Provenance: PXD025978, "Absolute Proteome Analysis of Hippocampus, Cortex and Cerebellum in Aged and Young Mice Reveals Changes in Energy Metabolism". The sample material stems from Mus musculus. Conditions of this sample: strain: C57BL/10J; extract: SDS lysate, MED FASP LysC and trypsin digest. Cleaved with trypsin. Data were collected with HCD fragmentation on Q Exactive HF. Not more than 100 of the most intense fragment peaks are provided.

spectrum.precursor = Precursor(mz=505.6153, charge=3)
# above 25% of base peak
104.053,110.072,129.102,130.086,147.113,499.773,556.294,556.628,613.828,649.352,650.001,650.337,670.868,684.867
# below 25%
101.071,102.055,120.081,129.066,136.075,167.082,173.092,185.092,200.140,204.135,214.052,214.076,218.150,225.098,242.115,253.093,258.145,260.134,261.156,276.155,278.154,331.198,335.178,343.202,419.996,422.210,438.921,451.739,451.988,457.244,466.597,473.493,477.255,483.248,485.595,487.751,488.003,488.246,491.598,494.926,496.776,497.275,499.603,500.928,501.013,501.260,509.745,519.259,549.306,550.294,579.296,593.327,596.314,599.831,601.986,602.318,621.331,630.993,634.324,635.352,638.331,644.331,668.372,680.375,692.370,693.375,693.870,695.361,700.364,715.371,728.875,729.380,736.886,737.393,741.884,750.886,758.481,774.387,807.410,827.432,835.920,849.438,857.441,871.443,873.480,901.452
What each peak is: 147.113 (y1 +K); 218.150 (y2 +A); 438.921 (y12^3+); 499.773 (b9^2+); 549.306 (b10^2+ +V); 613.828 (b11^2+ +E); 649.352 (b12^2+ +A); 684.867 (b13^2+ +A); 129.102 (y1-H2O); 130.086 (y1-NH3); 200.140 (y2-H2O); 173.092 (a2); 499.603 (parent-H2O^3+); 102.055 (immonium E)
Candidate: AEITRRGVDVEAAK - strong, 90%
Modifications: none | Formula: C63H111N21O22 | Error: +1.9 ppm | Protein: Protein phosphatase 1 regulatory subunit 12C (Ppp1r12c, Q3UMT1) | Protein positions: 189-202 | Organism: Mus musculus | Residues the ladder does not order: A1-E2, I3-D9